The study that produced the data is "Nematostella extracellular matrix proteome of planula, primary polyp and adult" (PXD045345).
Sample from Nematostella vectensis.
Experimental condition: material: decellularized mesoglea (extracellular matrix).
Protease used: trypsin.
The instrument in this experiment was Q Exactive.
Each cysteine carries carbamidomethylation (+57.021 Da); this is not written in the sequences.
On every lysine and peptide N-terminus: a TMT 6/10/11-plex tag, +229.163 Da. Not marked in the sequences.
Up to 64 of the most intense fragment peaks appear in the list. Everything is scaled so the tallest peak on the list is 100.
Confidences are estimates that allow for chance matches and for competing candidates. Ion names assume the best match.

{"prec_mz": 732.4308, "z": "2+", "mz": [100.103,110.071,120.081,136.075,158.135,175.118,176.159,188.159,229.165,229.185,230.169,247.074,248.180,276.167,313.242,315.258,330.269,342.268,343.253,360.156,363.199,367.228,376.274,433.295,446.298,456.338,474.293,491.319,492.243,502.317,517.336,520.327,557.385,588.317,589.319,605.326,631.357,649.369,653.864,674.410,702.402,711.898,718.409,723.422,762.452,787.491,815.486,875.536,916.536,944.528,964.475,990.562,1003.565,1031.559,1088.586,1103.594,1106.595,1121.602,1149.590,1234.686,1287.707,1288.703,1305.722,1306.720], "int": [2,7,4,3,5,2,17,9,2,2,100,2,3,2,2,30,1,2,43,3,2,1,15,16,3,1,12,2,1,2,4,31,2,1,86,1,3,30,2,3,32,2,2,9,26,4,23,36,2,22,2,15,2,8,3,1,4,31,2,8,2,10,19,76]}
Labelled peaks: y1 = 376.274 | y2 = 433.295 | y3 = 520.327 | y4 = 649.369 | y5 = 762.452 | y6 = 875.536 | y7 = 990.562 | y8 = 1121.602 | b1 = 343.253 | b2 = 474.293 | b3 = 589.319 | b4 = 702.402 | b5 = 815.486 | b6 = 944.528 | b7 = 1031.559 | b8 = 1088.586 | y3-H2O = 502.317 | y4-H2O = 631.357 | y8-H2O = 1103.594 | a1 = 315.258 | a2 = 446.298 | a4 = 674.410 | a5 = 787.491 | a6 = 916.536 | a7 = 1003.565 | prec-H2O^2+ = 723.422 | internal MD = 247.074 | internal MDL = 360.156 | intact tag = 230.169
Candidate: IMDLIESGK
Conf.: confident, 99%
Modified residues: only the fixed ones | Molecular formula: C59[13C]8H116N12[15N]2O19S | Error: -0.0 ppm | Share of listed intensity explained: 74% | Observed mass: 1462.847 Da | Residues the ladder does not order: none